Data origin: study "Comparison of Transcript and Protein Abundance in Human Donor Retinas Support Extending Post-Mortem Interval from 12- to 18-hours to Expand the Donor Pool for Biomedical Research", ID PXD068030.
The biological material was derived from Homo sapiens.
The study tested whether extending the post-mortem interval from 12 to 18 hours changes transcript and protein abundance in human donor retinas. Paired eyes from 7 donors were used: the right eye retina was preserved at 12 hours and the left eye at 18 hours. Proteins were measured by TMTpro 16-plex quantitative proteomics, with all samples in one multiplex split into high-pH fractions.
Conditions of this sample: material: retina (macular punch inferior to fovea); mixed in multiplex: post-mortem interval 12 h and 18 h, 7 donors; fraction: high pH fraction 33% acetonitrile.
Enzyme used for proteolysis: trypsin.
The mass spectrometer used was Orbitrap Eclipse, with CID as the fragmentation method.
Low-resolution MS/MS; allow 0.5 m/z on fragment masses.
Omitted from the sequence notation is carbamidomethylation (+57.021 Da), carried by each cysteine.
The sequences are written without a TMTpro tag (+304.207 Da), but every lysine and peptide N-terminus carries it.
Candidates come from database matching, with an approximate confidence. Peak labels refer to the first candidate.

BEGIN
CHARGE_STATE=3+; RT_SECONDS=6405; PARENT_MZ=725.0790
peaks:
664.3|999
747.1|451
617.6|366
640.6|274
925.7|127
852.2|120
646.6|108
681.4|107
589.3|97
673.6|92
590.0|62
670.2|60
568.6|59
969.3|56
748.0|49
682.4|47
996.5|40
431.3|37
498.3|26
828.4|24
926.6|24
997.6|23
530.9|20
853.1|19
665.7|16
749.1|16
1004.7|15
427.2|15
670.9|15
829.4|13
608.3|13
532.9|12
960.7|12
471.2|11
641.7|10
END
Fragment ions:
- 589.3: b5++
- 664.3: b7-H2O++ or y6-NH3
- 673.6: b7++
- 681.4: y6
- 682.4: y6 13C
- 747.1: b8++
- 828.4: y7
- 829.4: y7 13C
- 852.2: b10++
- 925.7: b11++
- 969.3: b12++
- 996.5: y9
- 997.6: y9 13C
Hits:
* KPDDLPAFPLFSAF [confident]
Modifications: only the fixed ones
Error: +1.6 ppm
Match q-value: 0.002
Protein: Choline transporter-like protein 2 (SLC44A2, Q8IWA5)
Location: 481-494
Species: Homo sapiens
Neutral mass: 2172.215 Da
Specificity: one end was not made by the enzyme
Order not shown by the fragments: K1-L5, P6-A7, P9-L10, A13-F14